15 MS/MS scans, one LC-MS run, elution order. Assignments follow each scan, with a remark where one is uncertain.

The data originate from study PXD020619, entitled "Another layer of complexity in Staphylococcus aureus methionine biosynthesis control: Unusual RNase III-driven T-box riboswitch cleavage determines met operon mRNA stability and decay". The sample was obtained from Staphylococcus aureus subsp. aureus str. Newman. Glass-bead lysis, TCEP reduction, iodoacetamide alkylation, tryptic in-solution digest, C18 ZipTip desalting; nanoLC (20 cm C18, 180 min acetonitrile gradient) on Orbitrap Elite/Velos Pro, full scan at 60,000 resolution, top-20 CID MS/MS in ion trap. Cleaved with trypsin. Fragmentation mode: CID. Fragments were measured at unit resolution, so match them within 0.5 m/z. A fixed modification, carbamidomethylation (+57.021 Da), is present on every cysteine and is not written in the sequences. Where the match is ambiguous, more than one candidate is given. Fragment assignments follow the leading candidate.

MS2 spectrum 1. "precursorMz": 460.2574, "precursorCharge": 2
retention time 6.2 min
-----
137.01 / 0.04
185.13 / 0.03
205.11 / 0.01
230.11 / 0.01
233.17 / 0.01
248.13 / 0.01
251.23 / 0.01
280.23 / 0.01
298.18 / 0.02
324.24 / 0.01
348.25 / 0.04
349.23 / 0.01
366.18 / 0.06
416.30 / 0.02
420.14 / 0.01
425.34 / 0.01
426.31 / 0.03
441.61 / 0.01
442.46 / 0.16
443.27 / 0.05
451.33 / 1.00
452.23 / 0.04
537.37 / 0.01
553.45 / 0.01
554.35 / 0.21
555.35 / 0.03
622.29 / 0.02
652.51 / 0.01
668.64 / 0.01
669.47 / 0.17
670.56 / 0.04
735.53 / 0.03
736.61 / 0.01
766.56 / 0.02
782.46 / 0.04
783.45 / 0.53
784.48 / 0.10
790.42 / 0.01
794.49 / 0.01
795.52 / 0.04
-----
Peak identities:
- y1, 185.13
- y3, 426.31
- y4, 554.35
- y5, 669.47
- y6, 783.45
- b3, 366.18
- b6, 735.53
- b3-H2O, 348.25
- p-H2O²⁺, 451.33
- y4 isotope, 555.35
- y5 isotope, 670.56
- b6 isotope, 736.61
- y6 isotope, 784.48
Candidates, best first: {"K(+8)NDQQIR(+10)": "high"}
Backbone bonds with an ion: 5 of 6

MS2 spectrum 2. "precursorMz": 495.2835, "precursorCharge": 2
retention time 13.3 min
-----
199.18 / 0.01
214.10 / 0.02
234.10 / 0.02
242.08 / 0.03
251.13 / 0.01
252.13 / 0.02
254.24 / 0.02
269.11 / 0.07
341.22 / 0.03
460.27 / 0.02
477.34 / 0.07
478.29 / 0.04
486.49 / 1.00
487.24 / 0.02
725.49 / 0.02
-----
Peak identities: no ion series assigned
Candidates, best first: not identified

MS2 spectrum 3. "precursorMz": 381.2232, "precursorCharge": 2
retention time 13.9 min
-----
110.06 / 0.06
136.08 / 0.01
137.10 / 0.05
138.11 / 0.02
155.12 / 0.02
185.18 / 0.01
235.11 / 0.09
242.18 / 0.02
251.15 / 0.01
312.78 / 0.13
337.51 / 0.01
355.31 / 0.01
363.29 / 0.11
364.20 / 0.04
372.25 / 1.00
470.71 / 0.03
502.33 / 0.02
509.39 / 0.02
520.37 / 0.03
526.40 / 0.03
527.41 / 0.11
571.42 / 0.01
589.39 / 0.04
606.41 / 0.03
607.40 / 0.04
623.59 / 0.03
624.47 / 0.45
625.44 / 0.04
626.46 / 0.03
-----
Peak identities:
- y1, 155.12
- y2, 242.18
- y5, 527.41
- y6, 624.47
- y6²⁺, 312.78
- b2, 235.11
- b5, 520.37
- y1-H2O, 137.10
- y5-H2O, 509.39
- y6-H2O, 606.41
- b5-H2O, 502.33
- b6-H2O, 589.39
- p-H2O²⁺, 372.25
- y6 isotope, 625.44
Candidates, best first: {"HPTIASK(+8)": "high"}
Backbone bonds with an ion: 4 of 6

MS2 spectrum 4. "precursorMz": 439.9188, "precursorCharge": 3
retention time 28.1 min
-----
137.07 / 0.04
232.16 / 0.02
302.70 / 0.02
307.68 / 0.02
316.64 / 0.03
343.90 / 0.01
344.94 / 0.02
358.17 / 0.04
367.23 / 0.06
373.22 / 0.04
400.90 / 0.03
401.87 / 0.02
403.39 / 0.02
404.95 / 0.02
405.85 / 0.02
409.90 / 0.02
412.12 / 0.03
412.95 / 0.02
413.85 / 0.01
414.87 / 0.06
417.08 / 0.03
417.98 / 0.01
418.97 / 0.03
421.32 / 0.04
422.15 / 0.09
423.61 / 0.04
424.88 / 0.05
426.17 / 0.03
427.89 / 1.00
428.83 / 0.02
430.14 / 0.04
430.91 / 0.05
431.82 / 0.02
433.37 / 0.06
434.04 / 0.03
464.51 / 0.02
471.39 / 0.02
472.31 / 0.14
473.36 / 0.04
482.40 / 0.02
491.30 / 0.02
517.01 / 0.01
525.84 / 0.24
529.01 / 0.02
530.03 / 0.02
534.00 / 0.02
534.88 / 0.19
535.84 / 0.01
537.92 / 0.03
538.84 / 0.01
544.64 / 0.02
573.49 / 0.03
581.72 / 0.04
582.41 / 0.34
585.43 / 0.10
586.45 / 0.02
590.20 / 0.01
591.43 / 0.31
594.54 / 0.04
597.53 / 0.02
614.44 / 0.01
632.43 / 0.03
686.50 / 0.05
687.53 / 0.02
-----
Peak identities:
- y3, 373.22
- y4, 472.31
- y5, 585.43
- y6, 686.50
- y9²⁺, 491.30
- y10²⁺, 534.88
- y11²⁺, 591.43
- b6, 632.43
- b7²⁺, 367.23
- y10-H2O²⁺, 525.84
- y11-H2O²⁺, 582.41
- b4-NH3, 421.32
- y5 isotope, 586.45
- y6 isotope, 687.53
Candidates, best first: {"K(+8)LSTGHTLVMGR(+10)": "high"}
Backbone bonds with an ion: 7 of 11

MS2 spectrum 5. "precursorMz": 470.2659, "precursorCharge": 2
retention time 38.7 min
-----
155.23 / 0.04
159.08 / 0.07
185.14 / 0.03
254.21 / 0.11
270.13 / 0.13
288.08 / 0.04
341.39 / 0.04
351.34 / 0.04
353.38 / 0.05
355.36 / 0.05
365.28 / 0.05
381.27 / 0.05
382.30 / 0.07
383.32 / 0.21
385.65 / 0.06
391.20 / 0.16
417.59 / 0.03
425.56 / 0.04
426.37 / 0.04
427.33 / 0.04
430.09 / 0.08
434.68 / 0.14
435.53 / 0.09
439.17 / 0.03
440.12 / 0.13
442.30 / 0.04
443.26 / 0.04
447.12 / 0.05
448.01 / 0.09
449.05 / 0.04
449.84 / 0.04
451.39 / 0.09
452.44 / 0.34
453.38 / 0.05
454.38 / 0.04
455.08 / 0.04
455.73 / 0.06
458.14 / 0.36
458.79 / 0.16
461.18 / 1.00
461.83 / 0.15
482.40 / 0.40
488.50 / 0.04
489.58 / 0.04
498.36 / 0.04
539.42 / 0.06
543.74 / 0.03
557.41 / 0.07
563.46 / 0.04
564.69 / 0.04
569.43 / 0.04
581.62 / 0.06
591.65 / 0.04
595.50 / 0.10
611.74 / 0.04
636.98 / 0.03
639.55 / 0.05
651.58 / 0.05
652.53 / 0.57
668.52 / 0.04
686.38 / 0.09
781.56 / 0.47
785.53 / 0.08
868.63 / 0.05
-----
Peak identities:
- y1, 155.23
- y2, 254.21
- y3, 383.32
- y4, 482.40
- y5, 595.50
- y6, 652.53
- y7, 781.56
- y7²⁺, 391.20
- y8, 868.63
- y8²⁺, 434.68
- b2, 159.08
- b5, 458.14
- b6, 557.41
- b7, 686.38
- b8, 785.53
- y3-H2O, 365.28
- b3-H2O, 270.13
- b6-H2O, 539.42
- p-H2O²⁺, 461.18
Candidates, best first: {"ASEGIVEVK(+8)": "high"}
Backbone bonds with an ion: 8 of 8

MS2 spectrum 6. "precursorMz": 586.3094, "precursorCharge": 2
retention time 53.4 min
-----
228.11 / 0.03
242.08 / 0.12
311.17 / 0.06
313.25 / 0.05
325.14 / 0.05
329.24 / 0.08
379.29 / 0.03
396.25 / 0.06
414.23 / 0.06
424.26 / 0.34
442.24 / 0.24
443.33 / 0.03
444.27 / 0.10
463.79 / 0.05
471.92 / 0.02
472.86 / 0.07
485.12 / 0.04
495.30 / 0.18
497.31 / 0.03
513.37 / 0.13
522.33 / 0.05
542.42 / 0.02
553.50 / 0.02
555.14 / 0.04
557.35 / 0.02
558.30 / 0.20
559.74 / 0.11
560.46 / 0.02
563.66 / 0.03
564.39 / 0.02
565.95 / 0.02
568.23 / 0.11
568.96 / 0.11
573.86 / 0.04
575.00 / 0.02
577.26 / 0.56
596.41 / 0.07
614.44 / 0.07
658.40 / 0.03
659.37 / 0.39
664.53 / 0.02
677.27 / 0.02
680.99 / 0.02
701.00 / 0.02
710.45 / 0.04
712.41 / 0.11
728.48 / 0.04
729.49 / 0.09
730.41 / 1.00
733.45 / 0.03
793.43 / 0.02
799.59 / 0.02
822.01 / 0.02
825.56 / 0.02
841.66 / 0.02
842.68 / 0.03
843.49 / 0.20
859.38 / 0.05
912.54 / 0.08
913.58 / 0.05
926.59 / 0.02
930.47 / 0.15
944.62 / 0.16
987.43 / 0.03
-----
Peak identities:
- y2, 242.08
- y3, 313.25
- y4, 444.27
- y5, 558.30
- y6, 659.37
- y7, 730.41
- y8, 843.49
- y9, 944.62
- y9²⁺, 472.86
- y10²⁺, 522.33
- b3, 228.11
- b4, 329.24
- b5, 442.24
- b6, 513.37
- b7, 614.44
- b8, 728.48
- b9, 859.38
- b10, 930.47
- b11, 987.43
- y7-H2O, 712.41
- y8-H2O, 825.56
- y9-H2O, 926.59
- b4-H2O, 311.17
- b5-H2O, 424.26
- b6-H2O, 495.30
- b7-H2O, 596.41
- b8-H2O, 710.45
- b10-H2O, 912.54
- a5, 414.23
- p-H2O²⁺, 577.26
- b5 isotope, 443.33
Candidates, best first: {"GAVTIATNMAGR(+10)": "high"}
Backbone bonds with an ion: 10 of 11

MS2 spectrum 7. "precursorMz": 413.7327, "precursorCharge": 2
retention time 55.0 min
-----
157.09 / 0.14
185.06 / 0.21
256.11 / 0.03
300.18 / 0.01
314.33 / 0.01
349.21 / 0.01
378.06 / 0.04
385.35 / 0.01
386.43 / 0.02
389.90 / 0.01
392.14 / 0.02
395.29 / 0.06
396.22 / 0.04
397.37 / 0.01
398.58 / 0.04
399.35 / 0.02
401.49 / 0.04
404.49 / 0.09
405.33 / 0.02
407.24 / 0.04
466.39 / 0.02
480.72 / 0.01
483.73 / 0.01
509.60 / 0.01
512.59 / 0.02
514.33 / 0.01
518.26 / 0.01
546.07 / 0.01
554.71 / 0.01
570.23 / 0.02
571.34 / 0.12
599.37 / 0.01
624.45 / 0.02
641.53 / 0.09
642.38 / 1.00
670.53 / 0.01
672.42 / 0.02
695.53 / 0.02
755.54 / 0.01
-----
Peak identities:
- y5, 571.34
- y6, 642.38
- b2, 185.06
- b3, 256.11
- b7, 672.42
- a2, 157.09
- p-H2O²⁺, 404.49
Candidates, best first: {"ALAGDLMK(+8)": "high"}
Backbone bonds with an ion: 3 of 7

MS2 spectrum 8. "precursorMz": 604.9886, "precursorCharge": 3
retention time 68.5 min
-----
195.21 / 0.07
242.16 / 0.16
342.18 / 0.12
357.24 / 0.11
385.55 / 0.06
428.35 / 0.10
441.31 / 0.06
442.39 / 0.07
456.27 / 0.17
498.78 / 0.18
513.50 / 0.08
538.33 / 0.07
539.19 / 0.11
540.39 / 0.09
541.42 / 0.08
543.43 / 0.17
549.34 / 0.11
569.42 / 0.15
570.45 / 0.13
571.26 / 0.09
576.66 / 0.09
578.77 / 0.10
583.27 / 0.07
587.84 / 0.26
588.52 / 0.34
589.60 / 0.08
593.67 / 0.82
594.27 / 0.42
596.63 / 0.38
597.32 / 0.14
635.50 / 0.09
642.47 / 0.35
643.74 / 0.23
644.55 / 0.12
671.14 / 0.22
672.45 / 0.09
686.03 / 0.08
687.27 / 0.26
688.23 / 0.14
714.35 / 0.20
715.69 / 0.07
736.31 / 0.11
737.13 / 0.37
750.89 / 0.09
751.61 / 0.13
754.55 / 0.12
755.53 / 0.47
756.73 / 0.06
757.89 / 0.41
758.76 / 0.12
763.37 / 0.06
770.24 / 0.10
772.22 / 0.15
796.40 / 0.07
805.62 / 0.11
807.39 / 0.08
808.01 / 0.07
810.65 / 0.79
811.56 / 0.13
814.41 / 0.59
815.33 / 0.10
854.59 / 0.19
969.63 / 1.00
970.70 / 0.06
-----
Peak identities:
- y11²⁺, 643.74
- y12²⁺, 687.27
- y13²⁺, 736.31
- b2, 195.21
- b3, 342.18
- b4, 441.31
- a6, 597.32
Candidates, best first: {"GHFVSPGFVDVHVHLR(+10)": "very low"}

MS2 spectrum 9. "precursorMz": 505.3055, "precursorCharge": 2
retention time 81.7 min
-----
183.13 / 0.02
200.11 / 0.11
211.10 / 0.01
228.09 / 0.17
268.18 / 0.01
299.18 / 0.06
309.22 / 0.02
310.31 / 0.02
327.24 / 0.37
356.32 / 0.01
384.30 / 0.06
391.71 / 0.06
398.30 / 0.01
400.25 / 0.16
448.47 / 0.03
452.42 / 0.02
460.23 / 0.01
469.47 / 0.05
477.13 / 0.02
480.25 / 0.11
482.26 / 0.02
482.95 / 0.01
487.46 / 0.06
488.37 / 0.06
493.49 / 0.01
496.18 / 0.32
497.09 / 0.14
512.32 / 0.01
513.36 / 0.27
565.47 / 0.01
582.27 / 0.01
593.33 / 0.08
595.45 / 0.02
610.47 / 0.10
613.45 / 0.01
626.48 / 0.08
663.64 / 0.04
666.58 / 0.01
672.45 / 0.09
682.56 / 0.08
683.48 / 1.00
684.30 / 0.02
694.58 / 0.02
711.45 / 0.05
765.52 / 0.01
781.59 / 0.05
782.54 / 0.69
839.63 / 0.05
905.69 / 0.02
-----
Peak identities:
- y2, 299.18
- y3, 400.25
- y4, 513.36
- y5, 626.48
- y6, 683.48
- y7, 782.54
- y7²⁺, 391.71
- y8²⁺, 448.47
- b2, 228.09
- b3, 327.24
- b4, 384.30
- b6, 610.47
- b7, 711.45
- b3-NH3, 310.31
- b5-NH3, 480.25
- b6-NH3, 593.33
- b7-NH3, 694.58
- a2, 200.11
- p-H2O²⁺, 496.18
- y6 isotope, 684.30
Candidates, best first: {"NLVGILTNR(+10)": "high"}
Backbone bonds with an ion: 7 of 8

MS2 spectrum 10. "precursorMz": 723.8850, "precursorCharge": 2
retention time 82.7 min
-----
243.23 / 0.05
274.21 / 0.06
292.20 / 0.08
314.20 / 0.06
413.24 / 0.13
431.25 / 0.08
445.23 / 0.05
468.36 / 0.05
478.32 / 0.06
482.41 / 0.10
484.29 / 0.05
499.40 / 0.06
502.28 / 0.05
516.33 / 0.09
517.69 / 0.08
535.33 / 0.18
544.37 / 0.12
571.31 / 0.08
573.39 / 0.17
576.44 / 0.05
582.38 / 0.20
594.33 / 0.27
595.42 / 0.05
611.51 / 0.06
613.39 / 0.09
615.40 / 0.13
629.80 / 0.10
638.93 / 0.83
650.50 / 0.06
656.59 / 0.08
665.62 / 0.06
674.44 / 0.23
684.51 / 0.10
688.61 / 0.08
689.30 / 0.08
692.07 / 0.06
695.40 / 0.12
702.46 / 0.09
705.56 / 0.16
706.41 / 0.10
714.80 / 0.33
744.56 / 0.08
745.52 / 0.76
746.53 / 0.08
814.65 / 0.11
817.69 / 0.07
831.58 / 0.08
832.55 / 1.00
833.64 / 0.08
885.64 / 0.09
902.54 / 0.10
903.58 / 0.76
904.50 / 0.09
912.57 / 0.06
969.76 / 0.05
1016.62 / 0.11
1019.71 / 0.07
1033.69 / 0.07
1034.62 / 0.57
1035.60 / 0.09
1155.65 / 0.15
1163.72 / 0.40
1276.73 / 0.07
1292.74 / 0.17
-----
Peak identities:
- y2, 292.20
- y3, 478.32
- y4, 535.33
- y6, 745.52
- y7, 832.55
- y8, 903.58
- y9, 1034.62
- y10, 1163.72
- y10²⁺, 582.38
- y11, 1276.73
- y11²⁺, 638.93
- b4, 413.24
- b5, 544.37
- b6, 615.40
- b7, 702.46
- b9, 912.57
- b11, 1155.65
- b12, 1292.74
- y2-H2O, 274.21
- y8-H2O, 885.64
- y9-H2O, 1016.62
- y10-H2O²⁺, 573.39
- b7-H2O, 684.51
- a5, 516.33
- y12²⁺ or a7, 674.44
- p-H2O²⁺, 714.80
- y6 isotope, 746.53
- y7 isotope, 833.64
- y8 isotope, 904.50
- y9 isotope, 1035.60
Candidates, best first: {"VAIEMASPLGWHK(+8)": "high"}
Backbone bonds with an ion: 10 of 12

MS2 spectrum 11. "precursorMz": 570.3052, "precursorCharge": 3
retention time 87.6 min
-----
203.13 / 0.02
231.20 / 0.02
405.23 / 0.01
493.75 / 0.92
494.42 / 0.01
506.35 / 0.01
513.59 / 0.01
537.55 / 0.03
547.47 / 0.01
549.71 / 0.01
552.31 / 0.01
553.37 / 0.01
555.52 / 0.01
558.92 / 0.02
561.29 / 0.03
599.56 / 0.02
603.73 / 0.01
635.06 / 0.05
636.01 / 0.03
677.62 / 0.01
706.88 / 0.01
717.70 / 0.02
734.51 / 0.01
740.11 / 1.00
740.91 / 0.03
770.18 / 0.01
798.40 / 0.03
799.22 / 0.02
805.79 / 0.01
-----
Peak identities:
- y12²⁺, 635.06
- y14²⁺, 740.11
- y14³⁺, 493.75
- y15³⁺, 537.55
- b2, 231.20
- a2, 203.13
Candidates, best first: {"VMPLAVSGPFHSSLMK(+8)": "fairly high"}
Backbone bonds with an ion: 3 of 15

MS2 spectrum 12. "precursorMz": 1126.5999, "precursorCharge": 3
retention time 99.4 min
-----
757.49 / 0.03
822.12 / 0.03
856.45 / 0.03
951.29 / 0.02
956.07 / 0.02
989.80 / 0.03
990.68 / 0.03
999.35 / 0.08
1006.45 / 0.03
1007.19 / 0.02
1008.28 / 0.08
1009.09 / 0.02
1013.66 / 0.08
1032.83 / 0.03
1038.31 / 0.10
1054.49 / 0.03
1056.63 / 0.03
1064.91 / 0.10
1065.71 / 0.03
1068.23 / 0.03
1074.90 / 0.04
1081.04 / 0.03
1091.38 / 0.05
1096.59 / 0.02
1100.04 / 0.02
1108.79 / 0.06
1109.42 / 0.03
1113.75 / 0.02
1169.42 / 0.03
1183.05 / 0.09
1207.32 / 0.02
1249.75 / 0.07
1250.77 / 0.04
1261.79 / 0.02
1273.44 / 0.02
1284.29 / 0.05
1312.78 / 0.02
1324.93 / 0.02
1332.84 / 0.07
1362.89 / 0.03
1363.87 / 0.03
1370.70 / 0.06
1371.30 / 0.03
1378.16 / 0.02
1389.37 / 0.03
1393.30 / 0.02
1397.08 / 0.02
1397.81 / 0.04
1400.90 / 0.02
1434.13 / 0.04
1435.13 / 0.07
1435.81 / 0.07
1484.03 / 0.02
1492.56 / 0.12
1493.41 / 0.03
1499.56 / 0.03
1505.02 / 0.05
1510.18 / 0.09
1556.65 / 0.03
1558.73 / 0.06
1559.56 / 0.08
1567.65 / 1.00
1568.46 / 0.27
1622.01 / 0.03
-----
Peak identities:
- y9, 1013.66
- y11, 1249.75
- y12, 1362.89
- y14, 1505.02
- y28²⁺, 1492.56
- y29²⁺, 1556.65
- y29³⁺, 1038.31
- b13, 1400.90
- b15²⁺, 822.12
- b19²⁺, 1008.28
- b20²⁺, 1064.91
- b22²⁺, 1183.05
- b25²⁺, 1332.84
- b28²⁺, 1510.18
- b29²⁺, 1567.65
- y11 isotope, 1250.77
- y12 isotope, 1363.87
Candidates, best first: {"HQKPTQLNPEGGILETEAAIHVSNVQLLDPK via the M+1 peak": "medium"}

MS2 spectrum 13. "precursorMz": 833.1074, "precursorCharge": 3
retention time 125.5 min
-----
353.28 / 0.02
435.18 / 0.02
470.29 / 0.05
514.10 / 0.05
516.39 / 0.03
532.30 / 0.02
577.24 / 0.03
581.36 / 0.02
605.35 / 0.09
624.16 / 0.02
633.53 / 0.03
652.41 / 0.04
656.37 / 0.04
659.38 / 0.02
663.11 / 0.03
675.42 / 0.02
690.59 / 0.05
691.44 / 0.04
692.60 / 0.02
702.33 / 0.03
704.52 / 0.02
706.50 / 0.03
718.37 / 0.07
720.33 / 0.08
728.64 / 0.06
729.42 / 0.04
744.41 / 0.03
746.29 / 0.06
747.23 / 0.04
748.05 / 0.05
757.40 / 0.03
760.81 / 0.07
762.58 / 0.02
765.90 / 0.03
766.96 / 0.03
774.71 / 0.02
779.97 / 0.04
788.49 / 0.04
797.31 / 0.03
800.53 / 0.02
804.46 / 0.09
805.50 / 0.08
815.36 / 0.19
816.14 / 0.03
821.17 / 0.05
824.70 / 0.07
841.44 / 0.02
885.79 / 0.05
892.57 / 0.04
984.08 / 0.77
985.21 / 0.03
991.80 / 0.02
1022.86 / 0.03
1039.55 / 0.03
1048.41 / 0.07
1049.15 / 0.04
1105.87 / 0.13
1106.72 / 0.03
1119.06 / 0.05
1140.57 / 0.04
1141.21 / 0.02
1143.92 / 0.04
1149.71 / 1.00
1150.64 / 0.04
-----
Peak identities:
- y6, 706.50
- y11, 1149.71
- y21²⁺, 1105.87
- b5, 532.30
- y11 isotope, 1150.64
Candidates, best first: {"SLSDEPVYILGSSSGSIVAMHVLK(+8)": "low"}

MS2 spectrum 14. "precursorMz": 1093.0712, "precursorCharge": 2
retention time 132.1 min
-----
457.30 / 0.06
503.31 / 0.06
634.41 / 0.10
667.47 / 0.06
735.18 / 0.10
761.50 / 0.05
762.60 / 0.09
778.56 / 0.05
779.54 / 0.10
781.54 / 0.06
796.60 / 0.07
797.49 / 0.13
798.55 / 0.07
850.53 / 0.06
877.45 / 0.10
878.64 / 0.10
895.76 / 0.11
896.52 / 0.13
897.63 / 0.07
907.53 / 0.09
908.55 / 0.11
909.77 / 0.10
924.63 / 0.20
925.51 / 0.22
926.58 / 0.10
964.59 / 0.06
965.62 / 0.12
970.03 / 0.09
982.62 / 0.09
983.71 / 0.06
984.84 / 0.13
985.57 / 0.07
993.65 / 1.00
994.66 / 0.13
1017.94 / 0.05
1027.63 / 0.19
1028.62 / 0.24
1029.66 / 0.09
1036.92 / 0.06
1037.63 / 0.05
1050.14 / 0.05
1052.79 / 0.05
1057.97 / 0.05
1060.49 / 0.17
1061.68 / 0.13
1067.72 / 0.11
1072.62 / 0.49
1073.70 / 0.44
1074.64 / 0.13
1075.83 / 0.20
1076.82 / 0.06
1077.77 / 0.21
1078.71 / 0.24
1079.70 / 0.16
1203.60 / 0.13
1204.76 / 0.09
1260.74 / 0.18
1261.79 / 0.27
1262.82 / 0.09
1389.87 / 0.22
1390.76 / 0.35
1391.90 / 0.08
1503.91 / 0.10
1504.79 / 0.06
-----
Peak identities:
- y5, 503.31
- y6, 634.41
- y7, 797.49
- y8, 896.52
- y9, 993.65
- y11, 1203.60
- y12, 1260.74
- y13, 1389.87
- y20²⁺, 1036.92
- b8, 796.60
- b9, 925.51
- b10, 982.62
- y8-H2O, 878.64
- b8-H2O, 778.56
- b9-H2O, 907.53
- b9-NH3, 908.55
- b10-H2O, 964.59
- b10-NH3, 965.62
- b11-H2O, 1077.77
- b11-NH3, 1078.71
- a11, 1067.72
- b8-NH3 or y7-H2O, 779.54
- y7 isotope, 798.55
- b9 isotope, 926.58
- b10 isotope, 983.71
- y9 isotope, 994.66
- b11-NH3 isotope, 1079.70
- y11 isotope, 1204.76
Candidates, best first: {"ISPINGTIEGLPPVYMFGGGR(+10)": "fairly high"}
Backbone bonds with an ion: 9 of 20

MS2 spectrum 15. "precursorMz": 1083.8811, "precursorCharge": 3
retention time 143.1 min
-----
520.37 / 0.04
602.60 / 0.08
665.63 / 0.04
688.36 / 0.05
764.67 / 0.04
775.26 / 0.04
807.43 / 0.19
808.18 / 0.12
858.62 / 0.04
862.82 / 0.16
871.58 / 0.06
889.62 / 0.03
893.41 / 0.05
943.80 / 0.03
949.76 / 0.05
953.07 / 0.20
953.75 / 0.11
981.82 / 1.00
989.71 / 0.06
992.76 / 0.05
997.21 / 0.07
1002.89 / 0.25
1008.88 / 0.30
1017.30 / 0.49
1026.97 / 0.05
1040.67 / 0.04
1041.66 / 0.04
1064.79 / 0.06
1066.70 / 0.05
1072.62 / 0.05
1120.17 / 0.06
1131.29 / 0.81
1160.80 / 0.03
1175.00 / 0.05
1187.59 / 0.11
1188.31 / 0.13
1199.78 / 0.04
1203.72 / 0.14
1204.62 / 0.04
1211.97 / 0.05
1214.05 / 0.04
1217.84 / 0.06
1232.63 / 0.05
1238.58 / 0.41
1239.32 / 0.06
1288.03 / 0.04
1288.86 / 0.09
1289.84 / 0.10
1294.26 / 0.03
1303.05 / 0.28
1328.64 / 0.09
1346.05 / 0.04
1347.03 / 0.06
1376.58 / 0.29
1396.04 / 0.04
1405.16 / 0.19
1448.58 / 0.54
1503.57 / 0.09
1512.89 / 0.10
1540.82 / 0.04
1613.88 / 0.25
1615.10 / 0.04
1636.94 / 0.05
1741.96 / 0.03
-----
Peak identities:
- y5, 665.63
- y6, 764.67
- y7, 893.41
- y8, 1040.67
- y9, 1203.72
- y9²⁺, 602.60
- y13, 1613.88
- y13²⁺, 807.43
- y14, 1741.96
- y14²⁺, 871.58
- y15²⁺, 953.07
- y16²⁺, 981.82
- y17²⁺, 1017.30
- y19²⁺, 1131.29
- y20²⁺, 1187.59
- y21²⁺, 1238.58
- y22²⁺, 1303.05
- y23²⁺, 1376.58
- y24²⁺, 1405.16
- y25²⁺, 1448.58
- y26³⁺, 1008.88
- b9, 989.71
- b11, 1217.84
- b12, 1288.86
- b15, 1636.94
- y18-H2O²⁺, 1072.62
- y26-H2O²⁺, 1503.57
- b11-H2O, 1199.78
- b13-NH3, 1328.64
- y9 isotope, 1204.62
Candidates, best first: {"LIQSGFETLVEAGYQPELAYFEVLHEMK(+8)": "high"}
Backbone bonds with an ion: 18 of 27